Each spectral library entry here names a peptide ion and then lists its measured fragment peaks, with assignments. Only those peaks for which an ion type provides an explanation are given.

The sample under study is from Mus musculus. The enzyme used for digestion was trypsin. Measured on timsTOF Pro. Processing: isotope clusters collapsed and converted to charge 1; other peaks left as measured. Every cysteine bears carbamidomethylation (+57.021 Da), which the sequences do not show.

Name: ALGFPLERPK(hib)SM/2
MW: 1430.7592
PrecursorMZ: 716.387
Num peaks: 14
242.148 4 b3
361.223 21 a4
389.220 7 b4
522.283 13 y8^2
615.822 3 y10-NH3^2
704.380 6 y5
807.474 3 PLERPK(hib) internal
833.422 6 y6
884.501 14 b8
1043.557 99 y8
1190.632 3 y9
1195.691 3 b10
1247.646 4 y10
1431.767 100 parent
Confidence: fairly high, 90%

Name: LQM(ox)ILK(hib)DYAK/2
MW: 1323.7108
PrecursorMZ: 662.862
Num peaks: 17
381.208 2 y3
389.184 9 b3
474.271 2 a4
496.239 6 y4
502.271 6 b4
615.349 6 b5
692.357 1 y5-H2O
710.373 20 y5
823.456 26 y6
936.538 23 y7
1019.578 7 y8-CH4SO
1083.575 35 y8
1107.575 1 b8
1147.641 1 y9-CH4SO
1193.620 9 y9-H2O
1211.629 8 y9
1324.717 100 parent
Confidence: fairly high, 90%

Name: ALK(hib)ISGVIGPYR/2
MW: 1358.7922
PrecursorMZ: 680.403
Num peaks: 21
300.227 2 LK(hib)-CO internal
328.221 4 LK(hib) internal
371.262 4 a3
399.260 47 b3
415.252 2 K(hib)IS internal
435.232 4 y3
492.253 20 y4
512.344 15 b4
582.351 2 b5-NH3
599.371 8 b5
605.340 15 y5
656.398 5 b6
727.471 6 a7
737.456 3 b7-H2O
755.467 13 b7
761.431 26 y7
848.464 100 y8
868.549 16 b8
961.546 73 y9
1175.681 53 y10
1288.768 6 y11
Confidence: fairly high, 90%